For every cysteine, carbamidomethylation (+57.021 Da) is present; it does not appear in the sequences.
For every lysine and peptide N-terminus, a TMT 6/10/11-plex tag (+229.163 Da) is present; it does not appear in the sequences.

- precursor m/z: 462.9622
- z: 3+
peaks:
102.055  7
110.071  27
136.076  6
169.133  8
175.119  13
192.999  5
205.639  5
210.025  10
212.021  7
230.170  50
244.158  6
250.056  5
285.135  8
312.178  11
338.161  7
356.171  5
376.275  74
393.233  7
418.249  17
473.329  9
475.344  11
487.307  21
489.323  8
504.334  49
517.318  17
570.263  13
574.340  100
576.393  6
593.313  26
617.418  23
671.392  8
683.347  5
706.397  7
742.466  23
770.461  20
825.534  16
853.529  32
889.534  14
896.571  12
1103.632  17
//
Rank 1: TSVGPVIQK
Confidence in the match: confident
Competing matches: nothing close
Molecular formula: C57[13C]8H113N13[15N]2O17; Monoisotopic mass: 1385.8648 Da; Mass error: -0.0 ppm; Share of listed intensity explained: 63%; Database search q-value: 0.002; Species: Homo sapiens; Stretches of unproven order: T1-S2
Matched peaks:
m/z 574.340: b4
m/z 376.275: y1
m/z 230.170: intact tag
m/z 504.334: y2
m/z 853.529: y6-NH3
m/z 617.418: y3
m/z 742.466: a6
m/z 487.307: y2-NH3
m/z 770.461: b6
m/z 418.249: b2
m/z 517.318: b3
m/z 489.323: a3
m/z 671.392: b5
m/z 244.158: y2-NH3²⁺

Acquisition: The sample material stems from Homo sapiens. enzyme=trypsin. The measurements were made on Q Exactive HF-X. Note that fragments of known charge are reported as if singly charged.